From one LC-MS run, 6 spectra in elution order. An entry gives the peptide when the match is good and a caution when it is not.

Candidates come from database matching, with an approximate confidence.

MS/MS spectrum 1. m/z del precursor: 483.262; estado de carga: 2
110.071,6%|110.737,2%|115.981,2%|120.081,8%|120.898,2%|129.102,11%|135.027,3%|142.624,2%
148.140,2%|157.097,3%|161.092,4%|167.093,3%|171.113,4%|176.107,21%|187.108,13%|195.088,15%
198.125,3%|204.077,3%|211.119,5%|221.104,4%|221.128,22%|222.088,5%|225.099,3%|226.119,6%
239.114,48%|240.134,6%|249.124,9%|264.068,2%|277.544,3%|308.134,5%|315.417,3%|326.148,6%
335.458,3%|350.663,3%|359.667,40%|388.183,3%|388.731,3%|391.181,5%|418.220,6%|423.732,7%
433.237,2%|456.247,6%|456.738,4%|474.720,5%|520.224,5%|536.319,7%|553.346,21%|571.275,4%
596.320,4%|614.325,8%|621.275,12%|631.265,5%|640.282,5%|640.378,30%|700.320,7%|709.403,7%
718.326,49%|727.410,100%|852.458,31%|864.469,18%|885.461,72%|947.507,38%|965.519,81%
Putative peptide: THSSPPARL
Est. probability: 95%
Cleavages seen: 4 of 8
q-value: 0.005
Neutral mass: 964.509 Da
Fragment annotation:
110.07,imm(H)
211.12,a2
221.10,b2-H2O
239.11,b2
308.13,b3-H2O
326.15,b3
423.73,y8-H2O++
536.32,y5-NH3
553.35,y5
640.38,y6
709.40,y7-H2O
727.41,y7
864.47,y8
965.52,prec

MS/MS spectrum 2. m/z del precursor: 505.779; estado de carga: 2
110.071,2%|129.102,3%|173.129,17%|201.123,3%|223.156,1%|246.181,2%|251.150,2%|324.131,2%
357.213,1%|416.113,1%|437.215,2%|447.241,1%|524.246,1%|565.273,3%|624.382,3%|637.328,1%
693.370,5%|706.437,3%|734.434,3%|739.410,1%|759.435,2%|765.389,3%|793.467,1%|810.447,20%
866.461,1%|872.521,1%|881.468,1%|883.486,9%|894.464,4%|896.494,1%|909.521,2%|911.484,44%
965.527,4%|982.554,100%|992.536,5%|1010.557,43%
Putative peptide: unknown
Neutral mass: 1009.543 Da
Seems to contain ions of: TVADHIQKV, charge 2, m/z 505.79; its peaks: b2 201.12, y2 246.18, b5 524.25, y5 624.38, b6 637.33, y6 739.41, b7 765.39, y7 810.45, y8 909.52

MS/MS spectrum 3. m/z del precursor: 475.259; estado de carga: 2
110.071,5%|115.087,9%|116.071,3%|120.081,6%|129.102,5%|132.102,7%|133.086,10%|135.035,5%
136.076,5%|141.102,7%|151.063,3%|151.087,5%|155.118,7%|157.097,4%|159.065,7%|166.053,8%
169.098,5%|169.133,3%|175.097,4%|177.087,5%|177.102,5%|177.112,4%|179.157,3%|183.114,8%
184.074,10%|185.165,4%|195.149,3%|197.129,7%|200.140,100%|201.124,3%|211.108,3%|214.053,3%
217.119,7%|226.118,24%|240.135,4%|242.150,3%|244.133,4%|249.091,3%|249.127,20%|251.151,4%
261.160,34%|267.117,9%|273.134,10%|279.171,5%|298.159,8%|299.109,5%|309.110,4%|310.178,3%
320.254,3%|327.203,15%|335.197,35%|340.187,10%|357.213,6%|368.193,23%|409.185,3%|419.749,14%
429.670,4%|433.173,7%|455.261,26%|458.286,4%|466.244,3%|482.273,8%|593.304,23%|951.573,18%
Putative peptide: APAQPQPQL
Est. probability: 80%
Competing matches: none of these (20%)
Neutral mass: 948.503 Da
Fragment annotation:
132.10,y1
141.10,a2
151.09,b2-H2O
169.10,b2
240.14,b3
242.15,y2-H2O
340.19,y3-NH3
357.21,y3
368.19,b4
593.30,b6

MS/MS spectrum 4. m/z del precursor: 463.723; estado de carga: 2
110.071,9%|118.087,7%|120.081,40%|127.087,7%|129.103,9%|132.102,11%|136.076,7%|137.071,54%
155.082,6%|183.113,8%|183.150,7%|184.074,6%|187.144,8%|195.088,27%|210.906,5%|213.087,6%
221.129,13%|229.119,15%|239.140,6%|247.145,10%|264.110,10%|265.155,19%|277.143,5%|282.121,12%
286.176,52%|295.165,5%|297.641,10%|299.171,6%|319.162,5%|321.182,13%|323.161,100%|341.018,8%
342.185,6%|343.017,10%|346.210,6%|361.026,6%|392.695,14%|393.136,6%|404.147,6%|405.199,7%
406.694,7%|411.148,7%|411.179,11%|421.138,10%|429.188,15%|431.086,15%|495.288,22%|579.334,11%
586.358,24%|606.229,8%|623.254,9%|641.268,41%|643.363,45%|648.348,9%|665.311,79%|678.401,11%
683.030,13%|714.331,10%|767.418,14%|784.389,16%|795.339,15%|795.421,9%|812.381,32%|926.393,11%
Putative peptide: no peptide assigned
Neutral mass: 925.431 Da

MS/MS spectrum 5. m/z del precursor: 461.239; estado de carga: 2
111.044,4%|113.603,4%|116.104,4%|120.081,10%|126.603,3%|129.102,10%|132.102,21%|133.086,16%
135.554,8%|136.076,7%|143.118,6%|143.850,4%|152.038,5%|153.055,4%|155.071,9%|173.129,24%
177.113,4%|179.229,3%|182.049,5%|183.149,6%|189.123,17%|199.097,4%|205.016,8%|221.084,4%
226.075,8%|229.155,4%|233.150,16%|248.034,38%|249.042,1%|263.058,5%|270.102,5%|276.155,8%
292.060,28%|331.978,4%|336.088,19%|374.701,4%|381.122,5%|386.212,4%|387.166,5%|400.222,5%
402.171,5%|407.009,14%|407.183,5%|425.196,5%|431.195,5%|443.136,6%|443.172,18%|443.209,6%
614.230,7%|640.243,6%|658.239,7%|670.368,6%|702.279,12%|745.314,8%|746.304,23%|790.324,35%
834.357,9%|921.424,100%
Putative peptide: no peptide assigned
Neutral mass: 920.463 Da

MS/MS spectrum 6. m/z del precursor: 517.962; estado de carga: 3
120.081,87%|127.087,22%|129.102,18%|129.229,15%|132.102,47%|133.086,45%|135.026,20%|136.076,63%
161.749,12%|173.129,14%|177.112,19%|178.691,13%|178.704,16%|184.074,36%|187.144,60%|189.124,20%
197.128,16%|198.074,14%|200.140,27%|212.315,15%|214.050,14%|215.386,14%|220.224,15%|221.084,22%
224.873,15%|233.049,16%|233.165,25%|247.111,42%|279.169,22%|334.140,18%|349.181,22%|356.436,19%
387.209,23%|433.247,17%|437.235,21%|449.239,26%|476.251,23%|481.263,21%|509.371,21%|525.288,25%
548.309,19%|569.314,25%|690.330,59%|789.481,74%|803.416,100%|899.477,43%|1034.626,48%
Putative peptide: unassigned
Neutral mass: 1550.864 Da

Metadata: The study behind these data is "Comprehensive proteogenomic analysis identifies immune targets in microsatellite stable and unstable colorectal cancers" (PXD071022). In terms of species, the sample is from Homo sapiens. Sample details: material: primary tumor tissue (colon); clinical group: colorectal adenocarcinoma; extract: HLA class I peptides (W6/32 immunoprecipitation). Which protease was used? None; the peptides were measured undigested. Instrument | Orbitrap Ascend.